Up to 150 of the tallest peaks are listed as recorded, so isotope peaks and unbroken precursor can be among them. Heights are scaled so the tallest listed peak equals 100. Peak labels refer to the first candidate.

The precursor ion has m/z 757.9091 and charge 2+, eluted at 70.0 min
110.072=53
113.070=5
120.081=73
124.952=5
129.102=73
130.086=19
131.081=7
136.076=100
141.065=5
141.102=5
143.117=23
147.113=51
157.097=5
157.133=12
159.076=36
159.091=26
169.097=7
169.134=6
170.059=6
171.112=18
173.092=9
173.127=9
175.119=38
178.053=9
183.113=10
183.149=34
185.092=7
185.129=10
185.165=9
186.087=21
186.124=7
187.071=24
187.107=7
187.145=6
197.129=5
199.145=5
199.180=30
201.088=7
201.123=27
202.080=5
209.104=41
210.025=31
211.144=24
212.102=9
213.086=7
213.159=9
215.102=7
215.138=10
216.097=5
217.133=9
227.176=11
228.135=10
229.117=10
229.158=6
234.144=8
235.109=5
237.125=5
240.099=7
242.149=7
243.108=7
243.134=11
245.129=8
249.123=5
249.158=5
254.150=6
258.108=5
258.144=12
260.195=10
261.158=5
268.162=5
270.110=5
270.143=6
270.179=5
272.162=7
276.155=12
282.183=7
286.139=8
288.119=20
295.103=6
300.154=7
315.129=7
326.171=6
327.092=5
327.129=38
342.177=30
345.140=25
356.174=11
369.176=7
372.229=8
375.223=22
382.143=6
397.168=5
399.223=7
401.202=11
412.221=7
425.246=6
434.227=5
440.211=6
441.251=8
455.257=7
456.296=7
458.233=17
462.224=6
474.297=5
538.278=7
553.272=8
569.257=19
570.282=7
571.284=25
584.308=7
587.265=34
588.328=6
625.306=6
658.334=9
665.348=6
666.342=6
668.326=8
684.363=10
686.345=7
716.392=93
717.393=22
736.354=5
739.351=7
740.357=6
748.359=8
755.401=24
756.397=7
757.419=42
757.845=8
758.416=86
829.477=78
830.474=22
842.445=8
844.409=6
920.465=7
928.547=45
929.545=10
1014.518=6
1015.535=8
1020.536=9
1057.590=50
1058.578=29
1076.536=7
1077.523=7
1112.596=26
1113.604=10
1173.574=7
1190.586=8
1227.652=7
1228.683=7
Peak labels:
147.11	y1 +K
276.16	y2 +E
375.22	y3 +V
588.33	y5 +NV
716.39	y7 +GA
829.48	y8 +I
928.55	y9 +V
1057.59	y10 +E
187.07	b2 +DA
288.12	b3 +T
345.14	b4 +G
587.27	b6 +LE
129.10	y1-H2O
130.09	y1-NH3
258.14	y2-H2O
270.11	b3-H2O
327.13	b4-H2O
440.21	b5-H2O
569.26	b6-H2O
668.33	b7-H2O
159.08	a2
242.15	int IGA
243.11	int GAN
254.15	int TGL-H2O
270.18	int VIG
272.16	int TGL
300.15	int GLE
342.18	int GANV
399.22	int GLEV
401.20	int TGLE
717.39	y7 M+1
830.47	y8 M+1
929.55	y9 M+1
Best match: DATGLEVIGANVVEK
Posterior probability: 0.99
Matched intensity: 36%
Bonds covered: 11 of 14

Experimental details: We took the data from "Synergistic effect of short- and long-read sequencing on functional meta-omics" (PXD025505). Sample details: organism: human gut metagenome; material: feces; clinical group: healthy; extract: protein fraction from sequential DNA/RNA/protein extraction, in-gel tryptic digest. Protease: trypsin. Tandem mass spectra were obtained on Q Exactive HF.